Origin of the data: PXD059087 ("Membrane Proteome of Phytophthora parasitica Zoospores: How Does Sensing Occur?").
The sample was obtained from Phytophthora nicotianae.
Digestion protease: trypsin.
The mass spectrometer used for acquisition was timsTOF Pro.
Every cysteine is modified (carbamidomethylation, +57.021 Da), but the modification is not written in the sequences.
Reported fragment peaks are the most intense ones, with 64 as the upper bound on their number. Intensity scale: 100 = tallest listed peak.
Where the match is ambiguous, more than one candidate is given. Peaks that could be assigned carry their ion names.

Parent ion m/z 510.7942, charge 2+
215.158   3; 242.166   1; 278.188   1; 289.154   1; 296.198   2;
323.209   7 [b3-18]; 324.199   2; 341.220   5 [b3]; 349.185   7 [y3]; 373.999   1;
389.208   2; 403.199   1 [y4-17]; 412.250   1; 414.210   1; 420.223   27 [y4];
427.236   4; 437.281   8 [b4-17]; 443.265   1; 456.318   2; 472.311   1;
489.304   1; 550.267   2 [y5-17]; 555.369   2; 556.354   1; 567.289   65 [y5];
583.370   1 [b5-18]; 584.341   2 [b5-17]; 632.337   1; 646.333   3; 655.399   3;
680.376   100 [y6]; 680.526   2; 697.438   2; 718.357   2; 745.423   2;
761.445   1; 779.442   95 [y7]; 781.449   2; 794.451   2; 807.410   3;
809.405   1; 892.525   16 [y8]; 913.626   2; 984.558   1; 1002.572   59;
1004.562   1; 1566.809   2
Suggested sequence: QLVLFASSR
Match probability: 0.99
Competing matches: -
Mods: none; Monoisotopic mass: 1019.5764 Da; Intensity explained: 74%; Backbone bonds with an ion: 6 of 8